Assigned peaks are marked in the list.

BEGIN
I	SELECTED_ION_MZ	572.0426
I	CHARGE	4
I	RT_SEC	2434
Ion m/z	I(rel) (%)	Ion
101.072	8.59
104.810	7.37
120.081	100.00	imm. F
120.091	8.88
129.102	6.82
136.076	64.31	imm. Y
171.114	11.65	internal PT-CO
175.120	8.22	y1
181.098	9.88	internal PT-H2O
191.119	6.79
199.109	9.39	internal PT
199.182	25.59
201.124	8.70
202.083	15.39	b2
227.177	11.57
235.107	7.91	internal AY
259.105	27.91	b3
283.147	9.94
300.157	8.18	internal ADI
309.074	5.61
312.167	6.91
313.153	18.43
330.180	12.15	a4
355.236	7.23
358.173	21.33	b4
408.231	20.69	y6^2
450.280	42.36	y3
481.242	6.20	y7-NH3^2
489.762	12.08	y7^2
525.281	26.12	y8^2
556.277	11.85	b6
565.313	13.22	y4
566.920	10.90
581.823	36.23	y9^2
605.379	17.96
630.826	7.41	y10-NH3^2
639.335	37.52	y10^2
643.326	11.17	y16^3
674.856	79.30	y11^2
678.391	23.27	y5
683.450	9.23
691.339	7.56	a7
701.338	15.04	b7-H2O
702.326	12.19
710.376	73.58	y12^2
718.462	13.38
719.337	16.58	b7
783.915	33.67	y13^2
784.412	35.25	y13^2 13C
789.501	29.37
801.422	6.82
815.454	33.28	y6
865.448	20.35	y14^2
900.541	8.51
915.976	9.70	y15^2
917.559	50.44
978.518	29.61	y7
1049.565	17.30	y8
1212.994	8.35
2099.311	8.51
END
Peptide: SNGVPTYFAADIAYHLDKFR
ID confidence: very strong
Theoretical neutral mass: 2284.1277 Da; Error: +6.0 ppm; Matched intensity: 75%; Bond coverage: 17 of 19; Residues the ladder does not order: S1-N2, K18-F19
Apparently also in the isolation window: IIQAIFLGLR, charge 2, m/z 572.37; its peaks: b2 227.177, b3 355.236, y5 605.379, y6 718.462, y7 789.501, y8 917.559

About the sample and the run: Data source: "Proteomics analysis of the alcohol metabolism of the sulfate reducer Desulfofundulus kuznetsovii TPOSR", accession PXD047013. Taxon: Desulfofundulus sp. TPOSR. Experimental condition: strain: TPOSR (DSM 110707); genome: GCF_011393055.1; material: cells; treatment: lactate (20 mM) as electron donor; time: mid-exponential phase. The peptides come from proteins digested with trypsin. The spectra come from Orbitrap Exploris 480, and fragmentation was by HCD.